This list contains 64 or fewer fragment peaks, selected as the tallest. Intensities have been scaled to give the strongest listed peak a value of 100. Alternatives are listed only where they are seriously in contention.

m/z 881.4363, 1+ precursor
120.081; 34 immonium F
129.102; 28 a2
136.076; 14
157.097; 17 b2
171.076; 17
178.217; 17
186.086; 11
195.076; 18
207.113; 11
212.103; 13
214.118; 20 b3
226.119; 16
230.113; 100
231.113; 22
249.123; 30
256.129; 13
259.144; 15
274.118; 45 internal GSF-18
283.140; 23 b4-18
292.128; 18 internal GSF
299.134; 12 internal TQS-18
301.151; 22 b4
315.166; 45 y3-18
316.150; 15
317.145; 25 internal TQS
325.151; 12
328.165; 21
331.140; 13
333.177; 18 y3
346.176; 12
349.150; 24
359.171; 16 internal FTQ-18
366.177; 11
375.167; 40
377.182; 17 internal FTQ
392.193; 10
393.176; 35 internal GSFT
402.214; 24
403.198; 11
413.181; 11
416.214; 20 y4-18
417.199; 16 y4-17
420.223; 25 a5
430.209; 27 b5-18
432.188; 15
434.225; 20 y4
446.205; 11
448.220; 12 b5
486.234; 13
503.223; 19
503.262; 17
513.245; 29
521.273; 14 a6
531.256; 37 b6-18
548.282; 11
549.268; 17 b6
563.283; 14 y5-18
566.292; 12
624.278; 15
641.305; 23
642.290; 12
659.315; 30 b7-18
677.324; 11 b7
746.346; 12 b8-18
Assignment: GVGSFTQSV - 0.99
Chemical formula: C38H60N10O14
Intensity explained: 48%
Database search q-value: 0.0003
From protein: NFX1-type zinc finger-containing protein 1 (ZNFX1, Q9P2E3)
Protein positions: 789-797
Neutral mass: 880.429 Da

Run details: Source species: Homo sapiens. Recorded for this sample: extract: HLA-I bound peptides (immunoprecipitation). Was there a digestion step? No, the peptides were measured without protease treatment. Instrument used: Orbitrap Fusion Lumos. Fragmentation used: HCD.